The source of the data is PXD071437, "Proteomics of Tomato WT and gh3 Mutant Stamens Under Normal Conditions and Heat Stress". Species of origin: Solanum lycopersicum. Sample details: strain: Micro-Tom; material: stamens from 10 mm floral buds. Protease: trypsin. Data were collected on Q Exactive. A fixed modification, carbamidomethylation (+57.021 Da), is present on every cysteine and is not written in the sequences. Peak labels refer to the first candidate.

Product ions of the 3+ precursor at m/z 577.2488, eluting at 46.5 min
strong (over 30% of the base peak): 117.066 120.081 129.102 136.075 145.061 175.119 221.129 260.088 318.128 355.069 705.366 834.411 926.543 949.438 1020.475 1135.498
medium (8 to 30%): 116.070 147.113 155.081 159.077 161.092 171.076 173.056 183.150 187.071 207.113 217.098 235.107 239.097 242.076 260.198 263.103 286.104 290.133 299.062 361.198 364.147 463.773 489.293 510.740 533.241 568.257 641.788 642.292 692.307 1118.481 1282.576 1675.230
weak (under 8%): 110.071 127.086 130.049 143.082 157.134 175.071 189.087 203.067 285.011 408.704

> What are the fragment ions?
175.119 -> y1; 361.198 -> y2; 489.293 -> y3; 705.366 -> y5; 834.411 -> y6; 949.438 -> y7; 1020.475 -> y8; 510.740 -> y8 2+; 1135.498 -> y9; 568.257 -> y9 2+; 1282.576 -> y10; 641.788 -> y10 2+; 692.307 -> y11 2+; 145.061 -> b2; 260.088 -> b3; 408.704 -> y6-H2O 2+; 1118.481 -> y9-NH3; 242.076 -> b3-H2O; 117.066 -> a2; 159.077 -> internal DA-CO; 161.092 -> internal ST-CO; 171.076 -> internal ST-H2O; 173.056 -> internal GD; 175.071 -> internal DS-CO; 187.071 -> internal DA; 189.087 -> internal ST; 203.067 -> internal DS; 235.107 -> internal FD-CO; 263.103 -> internal FD; 364.147 -> internal TFD; 120.081 -> imm F

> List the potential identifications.
SGDSTFDADEESKWR, 0.99